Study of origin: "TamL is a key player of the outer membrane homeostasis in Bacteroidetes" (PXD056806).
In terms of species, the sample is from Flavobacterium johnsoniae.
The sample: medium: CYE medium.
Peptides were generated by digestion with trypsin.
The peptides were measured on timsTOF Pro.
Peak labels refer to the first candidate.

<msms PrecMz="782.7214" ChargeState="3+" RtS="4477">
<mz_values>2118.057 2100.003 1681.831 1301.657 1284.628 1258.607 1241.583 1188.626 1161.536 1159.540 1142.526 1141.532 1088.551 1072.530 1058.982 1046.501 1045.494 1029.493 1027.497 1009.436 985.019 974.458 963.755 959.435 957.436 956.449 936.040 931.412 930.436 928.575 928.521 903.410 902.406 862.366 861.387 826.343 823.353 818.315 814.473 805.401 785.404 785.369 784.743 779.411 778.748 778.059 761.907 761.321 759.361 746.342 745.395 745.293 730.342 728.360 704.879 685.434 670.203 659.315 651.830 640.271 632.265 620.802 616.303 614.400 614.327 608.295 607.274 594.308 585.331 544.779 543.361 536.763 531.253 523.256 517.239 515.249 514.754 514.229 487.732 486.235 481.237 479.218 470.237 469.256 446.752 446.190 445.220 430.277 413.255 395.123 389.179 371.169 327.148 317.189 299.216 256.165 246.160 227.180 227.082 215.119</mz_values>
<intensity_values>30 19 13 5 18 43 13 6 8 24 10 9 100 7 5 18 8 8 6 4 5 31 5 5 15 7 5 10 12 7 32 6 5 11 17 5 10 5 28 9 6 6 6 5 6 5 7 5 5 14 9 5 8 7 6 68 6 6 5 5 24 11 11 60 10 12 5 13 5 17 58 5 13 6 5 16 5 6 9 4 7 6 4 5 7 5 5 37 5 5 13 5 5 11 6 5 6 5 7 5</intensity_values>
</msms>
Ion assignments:
246.160	y(2)
256.165	int. AAL
317.189	y(3)
389.179	int. PGFS
413.255	y(4)-NH3
430.277	y(4)
514.229	b(5)-NH3
517.239	int. PGFSGA
531.253	b(5)
543.361	y(5)
544.779	y(10)++
594.308	y(11)++
614.400	y(6)
685.434	y(7)
746.342	b(8)
814.473	y(8)
861.387	b(9)
928.521	y(9)
956.449	b(10)-H2O
957.436	b(10)-NH3
974.458	b(10)
1027.497	b(11)-H2O
1045.494	b(11)
1088.551	y(10)
1141.532	b(12)-H2O
1142.526	b(12)-NH3
1159.540	b(12)
1241.583	b(13)-NH3
1258.607	b(13)
1284.628	y(12)-NH3
1301.657	y(12)
2100.003	y(21)-NH3
Best match: QTPGFSGADIANVC(cam)NEAALIAAR, confident
Formula: C99H160N30O34S
Precursor mass error: -0.4 ppm
Backbone bonds with an ion: 15 of 22
Neutral mass: 2345.142 Da
Order not fixed by the main ion series: Q1-F5, S6-A8, A22-R23